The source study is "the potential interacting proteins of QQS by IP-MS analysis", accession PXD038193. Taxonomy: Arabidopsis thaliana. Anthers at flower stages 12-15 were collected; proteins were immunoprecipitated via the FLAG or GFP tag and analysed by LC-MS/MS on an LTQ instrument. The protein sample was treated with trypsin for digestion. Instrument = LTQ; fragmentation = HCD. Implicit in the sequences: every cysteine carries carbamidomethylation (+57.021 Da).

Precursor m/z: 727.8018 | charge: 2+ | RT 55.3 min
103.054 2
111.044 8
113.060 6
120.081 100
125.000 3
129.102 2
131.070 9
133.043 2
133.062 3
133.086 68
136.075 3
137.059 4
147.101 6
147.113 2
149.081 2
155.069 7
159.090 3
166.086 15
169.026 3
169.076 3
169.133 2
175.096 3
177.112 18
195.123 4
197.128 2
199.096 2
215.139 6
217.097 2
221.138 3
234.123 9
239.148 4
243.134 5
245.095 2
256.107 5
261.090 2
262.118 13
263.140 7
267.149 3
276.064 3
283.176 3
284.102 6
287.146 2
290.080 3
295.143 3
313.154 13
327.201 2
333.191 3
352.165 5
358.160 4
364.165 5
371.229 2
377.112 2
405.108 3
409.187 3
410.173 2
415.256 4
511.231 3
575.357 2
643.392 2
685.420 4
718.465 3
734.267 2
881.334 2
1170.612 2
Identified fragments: 120.081 (imm(F)), 166.086 (y1), 313.154 (y2), 215.139 (a2), 243.134 (b2), 358.160 (b3), 409.187 (y3-H2O), 405.108 (int EDC), 295.143 (y2-H2O), 410.173 (y3-NH3), 734.267 (b6), 881.334 (b7), 377.112 (int CES), 133.043 (imm(C(cam)))
Peptide: LEDCESFFNFF 90%
Molecular formula: C68H87N13O21S
Calculated monoisotopic mass: 1453.5860 Da
Precursor mass error: +2.1 ppm
Cleavages seen: 6 of 10
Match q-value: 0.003
Cleavage: one end was not made by the enzyme